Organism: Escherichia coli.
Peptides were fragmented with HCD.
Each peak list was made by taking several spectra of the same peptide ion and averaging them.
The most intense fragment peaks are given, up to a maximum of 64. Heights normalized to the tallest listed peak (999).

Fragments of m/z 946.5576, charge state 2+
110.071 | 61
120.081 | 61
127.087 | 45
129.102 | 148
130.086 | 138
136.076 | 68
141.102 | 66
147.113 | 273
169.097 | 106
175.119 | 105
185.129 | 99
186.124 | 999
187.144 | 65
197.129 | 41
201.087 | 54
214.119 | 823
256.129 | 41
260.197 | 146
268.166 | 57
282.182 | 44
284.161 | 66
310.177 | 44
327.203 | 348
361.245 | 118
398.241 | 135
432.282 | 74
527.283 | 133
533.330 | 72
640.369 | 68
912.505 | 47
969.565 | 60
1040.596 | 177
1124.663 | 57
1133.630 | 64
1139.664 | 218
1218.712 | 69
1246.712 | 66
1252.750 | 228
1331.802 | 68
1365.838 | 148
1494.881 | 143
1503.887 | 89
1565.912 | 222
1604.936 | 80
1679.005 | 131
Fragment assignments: y1+ +K-[Cation:Na] = 169.097 | y2+ +L = 282.182 | y9+ = 969.565 | y10+ +A = 1040.596 | y11+ +V = 1139.664 | y12+ +L = 1252.750 | y13+ +L = 1365.838 | y14+ +E = 1494.881 | y15+ +A = 1565.912 | y16+ +L = 1679.005 | b2+ +NV = 214.119 | b3+ +L = 327.203 | b4+ +A = 398.241 | b5+ +E = 527.283 | b6+ +L = 640.369 | b3-NH3+ = 310.177 | a2+ = 186.124 | LA internal = 185.129 | AE internal = 201.087
Match: NVLAELLVATSLLTATLK with a sodium ion in place of a proton (+21.982 Da); the site is not settled - 0.99
Protein match: 33 kDa chaperonin (hslO, P0A6Y5)
Species: Escherichia coli